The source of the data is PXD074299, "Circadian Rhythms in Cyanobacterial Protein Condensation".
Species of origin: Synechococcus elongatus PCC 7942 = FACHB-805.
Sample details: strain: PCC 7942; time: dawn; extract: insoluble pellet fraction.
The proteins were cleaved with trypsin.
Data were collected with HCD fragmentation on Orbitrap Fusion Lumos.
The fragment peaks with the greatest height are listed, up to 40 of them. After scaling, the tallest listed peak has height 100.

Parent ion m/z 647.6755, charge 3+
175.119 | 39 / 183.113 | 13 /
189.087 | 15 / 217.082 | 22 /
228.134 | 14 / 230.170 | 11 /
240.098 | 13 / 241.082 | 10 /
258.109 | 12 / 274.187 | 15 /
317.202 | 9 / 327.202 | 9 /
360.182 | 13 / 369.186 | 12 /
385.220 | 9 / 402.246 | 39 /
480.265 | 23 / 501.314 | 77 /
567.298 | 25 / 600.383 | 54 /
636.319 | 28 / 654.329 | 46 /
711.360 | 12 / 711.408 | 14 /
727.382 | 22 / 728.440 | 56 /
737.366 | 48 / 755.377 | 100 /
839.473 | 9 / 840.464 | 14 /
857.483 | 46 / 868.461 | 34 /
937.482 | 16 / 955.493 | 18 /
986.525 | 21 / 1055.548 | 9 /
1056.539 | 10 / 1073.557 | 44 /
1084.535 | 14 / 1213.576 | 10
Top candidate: (tmt)-SYSSTLSEEQVVQVR
Assignment confidence: 99%
Next best: none in contention
Modifications: a TMT 6/10/11-plex tag on the N-terminus; Elemental formula: C80[13C]4H138N21[15N]O30; Monoisotopic mass: 1940.0054 Da; Mass error: -0.4 ppm; Share of listed intensity explained: 94%; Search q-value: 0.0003; Precursor neutral mass: 1940.005 Da; Stretches of unproven order: none
Assigned peaks: 175.119 y1 +R; 274.187 y2 +V; 402.246 y3 +Q; 501.314 y4 +V; 600.383 y5 +V; 728.440 y6 +Q; 857.483 y7 +E; 986.525 y8 +E; 1073.557 y9 +S; 317.202 b1 +(tmt)-S; 480.265 b2 +Y; 567.298 b3 +S; 654.329 b4 +S; 755.377 b5 +T; 868.461 b6 +L; 955.493 b7 +S; 1084.535 b8 +E; 1213.576 b9 +E; 385.220 y3-NH3; 711.408 y6-NH3; 839.473 y7-H2O; 840.464 y7-NH3; 1055.548 y9-H2O; 1056.539 y9-NH3; 636.319 b4-H2O; 737.366 b5-H2O; 937.482 b7-H2O; 727.382 a5; 189.087 internal-ST; 217.082 internal-SE; 228.134 internal-QV; 240.098 internal-EQ-H2O; 258.109 internal-EQ; 327.202 internal-QVV; 230.170 cleaved tag